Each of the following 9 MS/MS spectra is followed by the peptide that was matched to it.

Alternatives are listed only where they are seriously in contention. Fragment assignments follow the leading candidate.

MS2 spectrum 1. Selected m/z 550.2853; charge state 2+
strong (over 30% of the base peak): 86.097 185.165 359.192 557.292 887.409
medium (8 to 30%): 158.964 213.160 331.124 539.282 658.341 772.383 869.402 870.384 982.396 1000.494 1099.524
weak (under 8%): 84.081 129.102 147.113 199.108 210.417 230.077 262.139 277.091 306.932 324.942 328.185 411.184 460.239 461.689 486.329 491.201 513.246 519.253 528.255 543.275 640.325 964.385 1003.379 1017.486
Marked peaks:
y1+ +K: 147.11
y2+ +D: 262.14
y3+ +P: 359.19
y4+ +T: 460.24
y5+ +P: 557.29
y6+ +T: 658.34
y7+ +N: 772.38
y8+ +D: 887.41
y9+ +I: 1000.49
b2+ +VI: 213.16
b3+ +D: 328.19
b5+ +NT: 543.28
b6+ +P: 640.33
y1-H2O+: 129.10
y5-H2O+: 539.28
y8-H2O+: 869.40
y8-NH3+: 870.38
a2+: 185.17
int TP: 199.11
int DN: 230.08
int DNT: 331.12
int PTPD: 411.18
immonium K-NH3: 84.08
immonium L/I: 86.10
Best candidate: VIDNTPTPDK, probability 99%
Bond coverage: 9 of 9
Species: Nitrososphaera viennensis

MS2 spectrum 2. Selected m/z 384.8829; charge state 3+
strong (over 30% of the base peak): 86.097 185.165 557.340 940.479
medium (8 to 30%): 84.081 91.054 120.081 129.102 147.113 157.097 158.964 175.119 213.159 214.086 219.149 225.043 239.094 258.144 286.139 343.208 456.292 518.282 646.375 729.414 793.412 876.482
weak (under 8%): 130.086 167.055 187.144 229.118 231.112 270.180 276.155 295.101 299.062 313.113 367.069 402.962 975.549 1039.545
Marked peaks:
y1+ +K: 147.11
y2+ +E: 276.16
y4+ +LE: 518.28
y5+ +K: 646.38
y6+ +M(+15.99): 793.41
y7+ +F: 940.48
y8+ +V: 1039.55
b2+ +LV: 213.16
y1-H2O+: 129.10
y1-NH3+: 130.09
y2-H2O+: 258.14
y6-CH4SO+: 729.41
y7-CH4SO+: 876.48
y8-CH4SO+: 975.55
a2+: 185.17
immonium K-NH3: 84.08
immonium L/I: 86.10
immonium F: 120.08
Best candidate: LVFM(+15.99)KLEEK, probability 99%
Bond coverage: 7 of 8
Species: Nitrososphaera viennensis

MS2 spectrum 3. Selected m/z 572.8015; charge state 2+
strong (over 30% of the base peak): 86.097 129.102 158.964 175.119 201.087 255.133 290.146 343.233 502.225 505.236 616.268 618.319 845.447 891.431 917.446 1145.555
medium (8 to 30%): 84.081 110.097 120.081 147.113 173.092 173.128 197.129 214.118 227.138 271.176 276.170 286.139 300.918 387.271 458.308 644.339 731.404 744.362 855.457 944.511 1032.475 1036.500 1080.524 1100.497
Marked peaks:
y1+ +R: 175.12
y4+ +SEN: 505.24
y5+ +L: 618.32
y6+ +I: 731.40
y7+ +N: 845.45
y8+ +V: 944.51
b2+ +AE: 201.09
a2+: 173.09
immonium L/I: 86.10
Best candidate: AEVNILSENR, probability 99%
Bond coverage: 6 of 9
Species: Nitrososphaera viennensis

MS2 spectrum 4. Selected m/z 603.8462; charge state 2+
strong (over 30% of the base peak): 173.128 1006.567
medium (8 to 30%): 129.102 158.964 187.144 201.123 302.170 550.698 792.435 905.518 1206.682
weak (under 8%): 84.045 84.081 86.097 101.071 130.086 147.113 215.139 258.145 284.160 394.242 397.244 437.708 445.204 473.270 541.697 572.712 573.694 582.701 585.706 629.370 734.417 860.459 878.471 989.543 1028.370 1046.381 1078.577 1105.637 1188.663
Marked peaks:
y1+ +K: 147.11
y4+ +PTQ: 473.27
y5+ +R: 629.37
y6+ +Y: 792.44
y7+ +I: 905.52
y8+ +T: 1006.57
y9+ +V: 1105.64
b2+ +TV: 201.12
b3+ +T: 302.17
b6+ +IYR: 734.42
y1-H2O+: 129.10
y1-NH3+: 130.09
y2-NH3+: 258.15
y8-NH3+: 989.54
b3-H2O+: 284.16
b4-H2O+: 397.24
a2+: 173.13
p+: 1206.68
int TI-CO: 187.14
int TI: 215.14
immonium Q-NH3: 84.05
immonium K-NH3: 84.08
immonium L/I: 86.10
immonium Q: 101.07
Best candidate: TVTIYRPTQK, probability 99%
Bond coverage: 7 of 9
Species: Nitrososphaera viennensis

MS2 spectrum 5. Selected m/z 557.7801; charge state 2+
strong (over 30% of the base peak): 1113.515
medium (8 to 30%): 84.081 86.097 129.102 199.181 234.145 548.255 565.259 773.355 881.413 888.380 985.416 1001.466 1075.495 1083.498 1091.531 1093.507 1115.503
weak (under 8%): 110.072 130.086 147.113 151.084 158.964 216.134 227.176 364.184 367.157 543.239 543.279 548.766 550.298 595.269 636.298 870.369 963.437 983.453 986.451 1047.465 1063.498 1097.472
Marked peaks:
y1+ +K: 147.11
y2+ +S: 234.15
y9+: 986.45
b8+: 881.41
y1-H2O+: 129.10
y1-NH3+: 130.09
y2-H2O+: 216.13
p-H2O++: 548.77
immonium K-NH3: 84.08
Best candidate: KESKGYGMSK, probability 90%
Bond coverage: 3 of 9
Species: Nitrososphaera viennensis

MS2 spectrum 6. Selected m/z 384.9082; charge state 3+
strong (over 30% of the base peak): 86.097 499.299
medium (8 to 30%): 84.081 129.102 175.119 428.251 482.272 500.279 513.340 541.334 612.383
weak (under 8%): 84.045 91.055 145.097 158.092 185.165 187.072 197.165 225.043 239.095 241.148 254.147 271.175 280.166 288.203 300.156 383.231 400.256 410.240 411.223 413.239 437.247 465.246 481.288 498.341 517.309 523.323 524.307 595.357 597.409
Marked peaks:
y1+ +R: 175.12
y4+ +LNP: 499.30
y5+ +L: 612.38
b4+: 428.25
b5+ +I: 541.33
y1-NH3+: 158.09
y4-H2O+: 481.29
y4-NH3+: 482.27
y5-NH3+: 595.36
b4-H2O+: 410.24
b4-NH3+: 411.22
b5-H2O+: 523.32
b5-NH3+: 524.31
a4+: 400.26
a5+: 513.34
immonium L/I: 86.10
Best candidate: NTLVILLNPR, probability 90%
Bond coverage: 4 of 9
Species: Nitrososphaera viennensis

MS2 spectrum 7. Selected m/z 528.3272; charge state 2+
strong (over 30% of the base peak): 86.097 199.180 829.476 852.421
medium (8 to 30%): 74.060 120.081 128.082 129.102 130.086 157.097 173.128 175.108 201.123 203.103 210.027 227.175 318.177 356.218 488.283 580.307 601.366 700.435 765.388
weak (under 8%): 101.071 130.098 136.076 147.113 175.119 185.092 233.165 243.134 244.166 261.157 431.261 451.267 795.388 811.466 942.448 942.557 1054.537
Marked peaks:
y1+ +K: 147.11
y2+ +N: 261.16
y3+ +G: 318.18
y4+ +I: 431.26
y5+ +G: 488.28
y6+ +L: 601.37
y7+ +V: 700.44
y8+ +E: 829.48
y9+ +L: 942.56
b2+ +LL: 227.18
b3+ +E: 356.22
y1-H2O+: 129.10
y1-NH3+: 130.09
y8-H2O+: 811.47
a2+: 199.18
int LE: 243.13
immonium L/I: 86.10
Best candidate: LLEVLGIGNK, probability 99%
Bond coverage: 9 of 9
Species: Nitrososphaera viennensis

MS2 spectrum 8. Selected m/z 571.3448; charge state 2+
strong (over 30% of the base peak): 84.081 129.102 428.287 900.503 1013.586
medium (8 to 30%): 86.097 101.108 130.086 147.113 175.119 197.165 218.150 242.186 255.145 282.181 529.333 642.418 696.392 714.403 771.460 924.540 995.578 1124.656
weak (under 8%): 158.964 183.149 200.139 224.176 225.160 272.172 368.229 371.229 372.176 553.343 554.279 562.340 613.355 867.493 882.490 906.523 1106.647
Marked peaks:
y1+ +K: 147.11
y2+ +A: 218.15
y4+ +PL: 428.29
y5+ +T: 529.33
y6+ +L: 642.42
y7+ +E: 771.46
y8+ +E: 900.50
y9+ +L: 1013.59
b2+ +KL: 242.19
b3+ +E: 371.23
b5+ +EL: 613.36
b6+ +T: 714.40
b8+ +PL: 924.54
b9+ +A: 995.58
y1-H2O+: 129.10
y1-NH3+: 130.09
y2-H2O+: 200.14
y8-H2O+: 882.49
b2-H2O+: 224.18
b2-NH3+: 225.16
b6-H2O+: 696.39
b8-H2O+: 906.52
a1+: 101.11
p-H2O++: 562.34
int PLA: 282.18
int LEE: 372.18
immonium K-NH3: 84.08
immonium L/I: 86.10
Best candidate: KLEELTPLAK, probability 99%
Bond coverage: 8 of 9
Species: Nitrososphaera viennensis

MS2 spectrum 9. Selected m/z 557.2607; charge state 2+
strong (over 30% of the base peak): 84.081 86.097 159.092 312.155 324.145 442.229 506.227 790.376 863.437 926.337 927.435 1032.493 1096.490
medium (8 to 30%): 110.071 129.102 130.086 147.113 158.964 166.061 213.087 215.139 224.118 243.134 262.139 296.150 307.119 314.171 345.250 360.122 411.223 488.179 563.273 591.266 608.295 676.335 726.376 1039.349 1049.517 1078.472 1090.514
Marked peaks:
y1+ +K: 147.11
y2+ +D: 262.14
y4+ +PM(+15.99): 506.23
y6+ +GI: 676.34
y7+ +N: 790.38
y8+ +H: 927.44
b2+ +WH: 324.15
b5+ +NGI: 608.30
y1-H2O+: 129.10
y1-NH3+: 130.09
y4-CH4SO+: 442.23
y7-CH4SO+: 726.38
y8-CH4SO+: 863.44
b5-NH3+: 591.27
a2+: 296.15
int PM(+15.99)D: 360.12
immonium K-NH3: 84.08
immonium L/I: 86.10
immonium H: 110.07
immonium W: 159.09
Best candidate: WHNGIPM(+15.99)DK, probability 99%
Bond coverage: 6 of 8
Species: Nitrososphaera viennensis

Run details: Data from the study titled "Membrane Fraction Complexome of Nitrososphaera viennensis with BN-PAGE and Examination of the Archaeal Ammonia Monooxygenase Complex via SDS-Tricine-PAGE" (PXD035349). The specimen is from Nitrososphaera viennensis EN76. The peptides come from proteins digested with trypsin. Instrument: Q Exactive HF. Note that fragments of known charge are reported as if singly charged.